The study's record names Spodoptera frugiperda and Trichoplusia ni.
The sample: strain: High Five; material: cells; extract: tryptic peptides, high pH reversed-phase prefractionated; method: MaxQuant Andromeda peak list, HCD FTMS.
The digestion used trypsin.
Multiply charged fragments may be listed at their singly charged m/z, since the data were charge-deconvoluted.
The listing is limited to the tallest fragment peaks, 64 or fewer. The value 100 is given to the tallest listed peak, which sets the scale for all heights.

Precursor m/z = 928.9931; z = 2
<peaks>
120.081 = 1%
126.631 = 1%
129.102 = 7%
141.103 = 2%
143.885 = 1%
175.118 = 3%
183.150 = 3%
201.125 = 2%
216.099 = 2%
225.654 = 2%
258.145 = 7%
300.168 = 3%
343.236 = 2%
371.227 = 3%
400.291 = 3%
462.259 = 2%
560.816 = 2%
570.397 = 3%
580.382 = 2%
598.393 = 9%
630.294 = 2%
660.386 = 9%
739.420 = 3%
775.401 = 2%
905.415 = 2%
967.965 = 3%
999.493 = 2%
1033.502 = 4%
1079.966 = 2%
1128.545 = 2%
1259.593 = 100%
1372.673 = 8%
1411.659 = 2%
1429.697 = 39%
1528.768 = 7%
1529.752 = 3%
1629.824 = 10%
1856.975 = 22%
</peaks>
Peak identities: 1259.59 [y(11)], 1429.70 [y(13)], 1856.98 [parent], 1629.82 [y(15)], 660.39 [y(6)], 598.39 [b(6)], 1372.67 [y(12)], 1528.77 [y(14)], 258.15 [internal TVG], 1033.50 [y(9)], 570.40 [a(6)], 371.23 [internal TVGL], 175.12 [y(1)], 775.40 [y(7)], 630.29 [y(11)++], 580.38 [b(6)-H2O], 201.13 [internal VT]
Top hit: KVTVGLPEEEDAALVMR
ID confidence: 99%
PTMs: none
Molecular formula: C80H137N21O27S
Theoretical neutral mass: 1855.9713 Da
Error: +0.2 ppm
Matched intensity: 81%
Residues the ladder does not order: K1-V2, P7-E8, A12-M16